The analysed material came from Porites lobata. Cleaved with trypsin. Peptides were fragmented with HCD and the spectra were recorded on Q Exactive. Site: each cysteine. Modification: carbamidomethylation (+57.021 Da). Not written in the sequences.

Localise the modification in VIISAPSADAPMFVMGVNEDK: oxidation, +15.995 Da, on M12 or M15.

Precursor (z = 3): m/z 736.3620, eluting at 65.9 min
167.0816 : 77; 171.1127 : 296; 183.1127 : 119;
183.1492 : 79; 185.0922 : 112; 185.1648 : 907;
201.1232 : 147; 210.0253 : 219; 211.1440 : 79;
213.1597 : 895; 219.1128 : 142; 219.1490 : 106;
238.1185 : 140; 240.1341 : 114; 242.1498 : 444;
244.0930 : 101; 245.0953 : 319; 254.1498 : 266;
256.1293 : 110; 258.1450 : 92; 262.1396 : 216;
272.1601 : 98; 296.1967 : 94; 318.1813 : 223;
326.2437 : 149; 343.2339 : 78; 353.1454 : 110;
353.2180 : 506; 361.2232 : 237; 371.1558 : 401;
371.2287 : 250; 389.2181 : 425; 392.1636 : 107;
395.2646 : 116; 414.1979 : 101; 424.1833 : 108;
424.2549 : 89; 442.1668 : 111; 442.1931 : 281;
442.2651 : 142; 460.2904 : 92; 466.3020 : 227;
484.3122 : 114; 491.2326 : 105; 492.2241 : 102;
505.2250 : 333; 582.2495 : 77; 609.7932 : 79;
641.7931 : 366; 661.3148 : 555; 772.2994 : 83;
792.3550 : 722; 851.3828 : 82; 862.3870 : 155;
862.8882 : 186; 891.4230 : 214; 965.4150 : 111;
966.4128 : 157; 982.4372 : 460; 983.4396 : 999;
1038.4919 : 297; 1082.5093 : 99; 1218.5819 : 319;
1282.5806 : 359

The signal assigned to y7 at 792.3550, y8 at 891.4230 and y9 at 1038.4919 is compatible with M12 and not with M15. Localized to M12: VIISAPSADAPM(ox)FVMGVNEDK.

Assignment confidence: 99%
Ion assignments: {"185.1648": "a2", "213.1597": "b2", "238.1185": "internal SAP-H2O", "254.1498": "internal ISA-H2O", "256.1293": "internal SAP", "262.1396": "y2", "272.1601": "internal ISA", "326.2437": "b3", "371.1558": "internal PSAD", "392.1636": "internal PM(ox)F", "395.2646": "b4-H2O", "442.1931": "internal PSADA", "466.3020": "b5-H2O", "484.3122": "b5", "491.2326": "internal PM(ox)FV", "505.2250": "y4", "609.7932": "y11-CH4SO(2+)", "641.7931": "y11(2+)", "661.3148": "y6", "792.3550": "y7", "862.3870": "y16(2+)", "862.8882": "y16(2+) isotope", "891.4230": "y8", "1038.4919": "y9", "1218.5819": "y11-CH4SO", "1282.5806": "y11"}